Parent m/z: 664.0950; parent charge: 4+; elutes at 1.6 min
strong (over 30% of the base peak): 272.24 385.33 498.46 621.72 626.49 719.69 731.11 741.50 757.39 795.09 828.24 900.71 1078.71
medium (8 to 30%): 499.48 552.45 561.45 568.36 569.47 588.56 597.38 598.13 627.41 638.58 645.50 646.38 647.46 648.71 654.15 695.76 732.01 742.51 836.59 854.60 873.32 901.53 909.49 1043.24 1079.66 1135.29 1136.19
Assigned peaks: {"y2 +PR": 272.24, "y3 +L": 385.33, "y4 +L": 498.46, "y5 +A": 569.47, "y6 +G": 626.49, "y7 +D": 741.50, "y8 +I": 854.60, "y11 2+ +PLE": 597.38, "y16 2+": 873.32, "b8": 909.49, "b10 2+ +PD": 561.45, "b13 2+ +PLE": 731.11, "b16 2+ +PLE": 900.71, "b19 2+ +IDG": 1043.24, "b20 2+ +A": 1078.71, "b21 2+ +L": 1135.29, "y5-NH3": 552.45, "y4 M+1": 499.48, "y6 M+1": 627.41, "y7 M+1": 742.51}
Peptide call: AQC(cam)LAHDLPDPLEPLEIDGALLPR
Confidence in the match: 0.90
Lower-ranked matches: n/a
Mods: carbamidomethylation on C3 | Chemical formula: C117H189N31O37S | Theoretical neutral mass: 2652.3581 Da | Error: -2.7 ppm | Backbone bonds with an ion: 10 of 23 | Measured neutral mass: 2652.351 Da

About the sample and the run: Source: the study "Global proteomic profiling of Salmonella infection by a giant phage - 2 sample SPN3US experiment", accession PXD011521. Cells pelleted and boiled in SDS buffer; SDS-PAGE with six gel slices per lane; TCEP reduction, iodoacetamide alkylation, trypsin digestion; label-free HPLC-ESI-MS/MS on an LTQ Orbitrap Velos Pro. Protein cleavage by trypsin. Acquisition was done on LTQ Orbitrap Velos. Fragment m/z values are accurate only to about 0.5.